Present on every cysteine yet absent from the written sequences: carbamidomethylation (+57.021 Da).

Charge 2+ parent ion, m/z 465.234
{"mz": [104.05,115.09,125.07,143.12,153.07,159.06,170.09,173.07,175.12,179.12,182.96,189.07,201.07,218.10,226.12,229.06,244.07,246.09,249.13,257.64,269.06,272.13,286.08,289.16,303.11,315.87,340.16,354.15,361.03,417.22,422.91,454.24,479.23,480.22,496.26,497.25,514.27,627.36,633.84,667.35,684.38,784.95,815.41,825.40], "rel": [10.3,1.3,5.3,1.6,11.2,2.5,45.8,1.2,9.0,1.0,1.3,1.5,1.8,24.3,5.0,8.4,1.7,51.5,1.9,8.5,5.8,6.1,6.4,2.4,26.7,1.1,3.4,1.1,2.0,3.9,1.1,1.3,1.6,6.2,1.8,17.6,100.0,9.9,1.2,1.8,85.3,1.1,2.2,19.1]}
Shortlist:
* NMGLPQNR, firm
Formula: C37H64N14O12S
Explained intensity: 77%
Cleavages seen: 7 of 7
Precursor neutral mass: 928.453 Da
Residues the ladder does not order: none
Peak annotations: 104.05 imm. M | 175.12 y1 | 189.07 internal MG | 218.10 a2 | 226.12 internal PQ | 229.06 b2-NH3 | 246.09 b2 | 249.13 y4-NH3^2 | 257.64 y4^2 | 272.13 y2-NH3 | 286.08 b3-NH3 | 289.16 y2 | 303.11 b3 | 340.16 internal PQN | 417.22 y3 | 496.26 y4-H2O | 497.25 y4-NH3 | 514.27 y4 | 627.36 y5 | 667.35 y6-NH3 | 684.38 y6 | 815.41 y7

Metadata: Digestion enzyme: trypsin. Run on Q Exactive.